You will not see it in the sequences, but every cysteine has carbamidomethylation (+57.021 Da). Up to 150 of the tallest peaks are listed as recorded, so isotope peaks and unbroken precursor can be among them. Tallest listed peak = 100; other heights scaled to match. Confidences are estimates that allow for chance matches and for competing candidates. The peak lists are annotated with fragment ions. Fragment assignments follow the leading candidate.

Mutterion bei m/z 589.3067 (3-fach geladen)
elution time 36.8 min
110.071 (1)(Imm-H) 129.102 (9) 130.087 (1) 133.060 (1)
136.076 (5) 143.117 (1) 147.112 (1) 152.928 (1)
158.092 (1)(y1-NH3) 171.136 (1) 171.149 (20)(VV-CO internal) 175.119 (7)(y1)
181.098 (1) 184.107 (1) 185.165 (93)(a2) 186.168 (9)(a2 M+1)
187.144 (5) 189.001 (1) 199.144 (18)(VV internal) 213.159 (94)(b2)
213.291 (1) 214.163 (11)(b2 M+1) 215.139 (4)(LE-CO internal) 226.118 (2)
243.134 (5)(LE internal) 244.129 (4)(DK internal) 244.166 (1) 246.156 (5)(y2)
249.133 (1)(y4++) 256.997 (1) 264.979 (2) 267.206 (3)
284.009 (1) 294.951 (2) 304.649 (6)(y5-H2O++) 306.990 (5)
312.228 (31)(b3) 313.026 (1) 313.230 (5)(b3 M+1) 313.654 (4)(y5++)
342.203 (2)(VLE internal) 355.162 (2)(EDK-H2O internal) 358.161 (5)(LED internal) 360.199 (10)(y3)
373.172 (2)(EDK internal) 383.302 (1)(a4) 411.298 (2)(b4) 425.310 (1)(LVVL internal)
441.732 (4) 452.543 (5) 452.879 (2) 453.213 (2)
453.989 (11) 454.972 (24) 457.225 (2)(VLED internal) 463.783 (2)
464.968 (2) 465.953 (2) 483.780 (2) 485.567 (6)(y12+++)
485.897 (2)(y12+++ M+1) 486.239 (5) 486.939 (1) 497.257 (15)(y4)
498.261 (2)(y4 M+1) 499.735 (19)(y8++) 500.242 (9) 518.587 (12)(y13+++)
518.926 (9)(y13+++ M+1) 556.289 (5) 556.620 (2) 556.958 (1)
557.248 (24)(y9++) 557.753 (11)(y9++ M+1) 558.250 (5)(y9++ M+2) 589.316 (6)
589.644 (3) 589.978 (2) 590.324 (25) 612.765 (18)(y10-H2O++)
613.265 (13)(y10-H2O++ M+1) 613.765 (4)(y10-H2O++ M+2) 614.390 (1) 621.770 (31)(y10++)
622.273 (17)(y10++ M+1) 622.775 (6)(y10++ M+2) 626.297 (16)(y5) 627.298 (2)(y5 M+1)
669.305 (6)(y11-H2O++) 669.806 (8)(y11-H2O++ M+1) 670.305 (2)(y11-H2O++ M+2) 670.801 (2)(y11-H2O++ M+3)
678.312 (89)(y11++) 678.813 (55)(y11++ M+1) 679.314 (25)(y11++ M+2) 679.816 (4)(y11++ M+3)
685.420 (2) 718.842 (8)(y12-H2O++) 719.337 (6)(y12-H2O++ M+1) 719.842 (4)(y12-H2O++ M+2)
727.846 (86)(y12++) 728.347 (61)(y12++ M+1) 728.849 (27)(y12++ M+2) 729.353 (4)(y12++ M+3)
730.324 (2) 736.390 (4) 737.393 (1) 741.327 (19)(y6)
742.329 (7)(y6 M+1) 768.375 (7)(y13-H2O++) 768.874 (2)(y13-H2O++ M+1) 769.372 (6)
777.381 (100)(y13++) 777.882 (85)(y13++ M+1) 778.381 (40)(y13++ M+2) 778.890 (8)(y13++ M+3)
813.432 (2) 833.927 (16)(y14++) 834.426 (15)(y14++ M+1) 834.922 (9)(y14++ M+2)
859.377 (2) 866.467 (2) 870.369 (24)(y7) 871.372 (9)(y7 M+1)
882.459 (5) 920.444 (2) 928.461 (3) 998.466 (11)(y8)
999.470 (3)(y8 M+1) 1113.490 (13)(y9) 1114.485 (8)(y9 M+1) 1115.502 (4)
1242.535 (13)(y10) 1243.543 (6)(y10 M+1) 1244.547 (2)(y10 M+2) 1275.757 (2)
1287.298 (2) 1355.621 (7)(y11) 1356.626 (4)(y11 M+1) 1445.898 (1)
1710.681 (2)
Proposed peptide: VLVVLEDKEDEHNAR (very strong)
Mods: none; Chemical formula: C75H124N22O27; Theoretical neutral mass: 1764.9006 Da; Precursor error: -1.3 ppm; Protein match: KN motif and ankyrin repeat domain-containing protein 4 (KANK4, Q5T7N3); Observed mass: 1764.898 Da; Order taken from the database: none

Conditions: Sample origin: Homo sapiens. The technique used to fragment the peptides was HCD.